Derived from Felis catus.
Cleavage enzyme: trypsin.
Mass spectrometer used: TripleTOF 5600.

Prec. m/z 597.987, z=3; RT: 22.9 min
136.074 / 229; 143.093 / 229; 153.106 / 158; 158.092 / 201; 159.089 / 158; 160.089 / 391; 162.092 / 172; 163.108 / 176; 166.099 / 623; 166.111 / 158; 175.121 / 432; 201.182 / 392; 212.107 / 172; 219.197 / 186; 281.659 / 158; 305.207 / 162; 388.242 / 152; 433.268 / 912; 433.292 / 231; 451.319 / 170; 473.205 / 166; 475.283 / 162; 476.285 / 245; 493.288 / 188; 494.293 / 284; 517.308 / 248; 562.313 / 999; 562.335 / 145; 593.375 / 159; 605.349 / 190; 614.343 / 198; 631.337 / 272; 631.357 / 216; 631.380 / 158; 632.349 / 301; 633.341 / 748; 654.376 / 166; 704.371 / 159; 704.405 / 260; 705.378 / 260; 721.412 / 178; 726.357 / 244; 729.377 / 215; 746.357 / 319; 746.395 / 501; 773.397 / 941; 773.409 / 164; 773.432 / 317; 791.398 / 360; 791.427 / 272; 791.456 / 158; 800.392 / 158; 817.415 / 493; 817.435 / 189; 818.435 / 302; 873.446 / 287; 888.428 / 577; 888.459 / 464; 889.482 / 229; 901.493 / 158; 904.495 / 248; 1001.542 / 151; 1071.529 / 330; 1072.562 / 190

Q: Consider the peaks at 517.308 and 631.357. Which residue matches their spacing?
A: gap=114.049; residue=asparagine (N); residue mass=114.043

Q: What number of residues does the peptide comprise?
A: It has 14 residues.

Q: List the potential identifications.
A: {"(+304.21)-QEAASLAADNTQLR": "high, 99%"}

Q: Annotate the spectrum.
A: {"562.313": "b2", "433.268": "b1", "633.341": "b3", "817.415": "y7", "888.459": "y8", "175.121": "y1", "1071.529": "y10-NH3", "791.427": "b5", "517.308": "y4", "904.495": "b6", "631.357": "y5", "158.092": "y1-NH3", "605.349": "a3", "773.409": "b5-H2O", "800.392": "y7-NH3", "1001.542": "y9"}

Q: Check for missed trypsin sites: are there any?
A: No site was missed.